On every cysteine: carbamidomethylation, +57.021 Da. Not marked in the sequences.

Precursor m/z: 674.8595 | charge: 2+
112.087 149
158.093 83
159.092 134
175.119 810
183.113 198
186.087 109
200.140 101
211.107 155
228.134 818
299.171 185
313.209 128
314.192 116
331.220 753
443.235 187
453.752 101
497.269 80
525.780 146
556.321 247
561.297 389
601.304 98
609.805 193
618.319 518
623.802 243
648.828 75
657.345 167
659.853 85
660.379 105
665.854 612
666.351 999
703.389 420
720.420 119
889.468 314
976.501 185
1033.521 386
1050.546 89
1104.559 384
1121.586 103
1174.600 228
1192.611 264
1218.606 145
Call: LNAGSWFLERR
Certainty: 0.99
Molecular formula: C61H93N19O16
Monoisotopic mass: 1347.7048 Da
Error: -0.2 ppm
Explained intensity: 85%
Bonds covered: 8 of 10
Observed mass: 1347.704 Da
Interpreted peaks:
112.087 149 imm(R-NH3)
158.093 83 y1-NH3
159.092 134 imm(W)
175.119 810 y1
183.113 198 ?
186.087 109 NA internal
200.140 101 a2
211.107 155 b2-NH3
228.134 818 b2
299.171 185 b3
313.209 128 y2-H2O
314.192 116 y2-NH3
331.220 753 y2
443.235 187 y3-NH3
453.752 101 y6++
497.269 80 y7++
525.780 146 y8++
556.321 247 y4-NH3
561.297 389 y9++
601.304 98 ?
609.805 193 y10-NH3++
618.319 518 y10++
623.802 243 ?
648.828 75 ?
657.345 167 ?
659.853 85 ?
660.379 105 ?
665.854 612 p-H2O++
666.351 999 p-NH3++
703.389 420 y5-NH3
720.420 119 y5
889.468 314 ?
976.501 185 y7-NH3
1033.521 386 y8-NH3
1050.546 89 y8
1104.559 384 y9-NH3
1121.586 103 y9
1174.600 228 b10
1192.611 264 ?
1218.606 145 y10-NH3

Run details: Conditions of this sample: run type: standard. Fragmentation was carried out by HCD. The peptides are synthetic standards.